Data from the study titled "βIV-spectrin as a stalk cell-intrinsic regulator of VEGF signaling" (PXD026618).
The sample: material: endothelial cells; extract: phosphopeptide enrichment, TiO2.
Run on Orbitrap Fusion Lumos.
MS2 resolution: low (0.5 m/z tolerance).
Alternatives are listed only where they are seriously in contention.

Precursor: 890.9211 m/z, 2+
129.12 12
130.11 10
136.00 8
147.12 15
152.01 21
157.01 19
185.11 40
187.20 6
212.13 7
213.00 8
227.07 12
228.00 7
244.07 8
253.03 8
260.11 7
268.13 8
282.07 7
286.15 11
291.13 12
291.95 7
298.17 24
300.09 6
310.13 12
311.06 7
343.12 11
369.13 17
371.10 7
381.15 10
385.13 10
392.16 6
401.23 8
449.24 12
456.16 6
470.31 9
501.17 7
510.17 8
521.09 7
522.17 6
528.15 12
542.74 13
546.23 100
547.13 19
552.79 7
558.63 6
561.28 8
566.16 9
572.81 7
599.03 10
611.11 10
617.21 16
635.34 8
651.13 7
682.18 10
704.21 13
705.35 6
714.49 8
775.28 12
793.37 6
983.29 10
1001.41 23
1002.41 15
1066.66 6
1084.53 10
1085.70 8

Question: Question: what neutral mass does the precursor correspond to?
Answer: 1779.828 Da = 2 × (m/z − 1.00728).

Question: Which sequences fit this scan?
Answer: {"ALLATET(ph)PEASAPGTSGK": "firm"}

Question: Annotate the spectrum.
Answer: 147.12 (y1), 291.13 (y3), 392.16 (y4), 449.24 (y5), 546.23 (y6), 617.21 (y7), 704.21 (y8), 775.28 (y9), 1001.41 (y11), 501.17 (y11^2), 185.11 (b2), 298.17 (b3), 369.13 (b4), 470.31 (b5), 129.12 (y1-H2O), 528.15 (y6-H2O), 1084.53 (y12-H3PO4), 542.74 (y12-H3PO4^2), 682.18 (b7-H3PO4), 1066.66 (b11-H3PO4), 157.01 (a2), 547.13 (y6+i), 705.35 (y8+i), 1002.41 (y11+i), 1085.70 (y12-H3PO4+i)

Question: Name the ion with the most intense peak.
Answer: mz=546.23; ion=y6; description=the last 6 residues (PGTSGK), charge 1+

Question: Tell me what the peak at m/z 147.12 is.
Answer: m/z 147.12 corresponds to y1, i.e. the last residue (K), charge 1+.